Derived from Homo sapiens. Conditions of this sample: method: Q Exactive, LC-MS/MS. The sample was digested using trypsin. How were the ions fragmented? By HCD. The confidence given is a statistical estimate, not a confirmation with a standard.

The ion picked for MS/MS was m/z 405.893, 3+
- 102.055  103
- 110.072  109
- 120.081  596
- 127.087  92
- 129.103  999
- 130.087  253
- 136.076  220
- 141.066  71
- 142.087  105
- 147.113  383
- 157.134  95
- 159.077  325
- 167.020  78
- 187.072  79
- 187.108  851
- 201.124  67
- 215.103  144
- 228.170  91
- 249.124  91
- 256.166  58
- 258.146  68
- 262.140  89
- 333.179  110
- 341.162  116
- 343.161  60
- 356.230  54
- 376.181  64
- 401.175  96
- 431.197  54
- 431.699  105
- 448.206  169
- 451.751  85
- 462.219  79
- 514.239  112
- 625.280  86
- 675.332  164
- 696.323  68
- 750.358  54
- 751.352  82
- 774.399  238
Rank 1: DVVKVGAVDADK
Probability correct: 0.99
Other candidates: none
Modifications: none
Molecular formula: C52H90N14O19
Order taken from the database: D1-V2, G6-V8
Fragment matches: 129.103 [y1-H2O] | 130.087 [y1-NH3] | 147.113 [y1] | 187.108 [a2] | 215.103 [b2] | 262.140 [y2] | 333.179 [y3] | 343.161 [int(GAVD)] | 356.230 [int(KVGA)] | 448.206 [y4] | 451.751 [y9^2] | 675.332 [y7] | 774.399 [y8]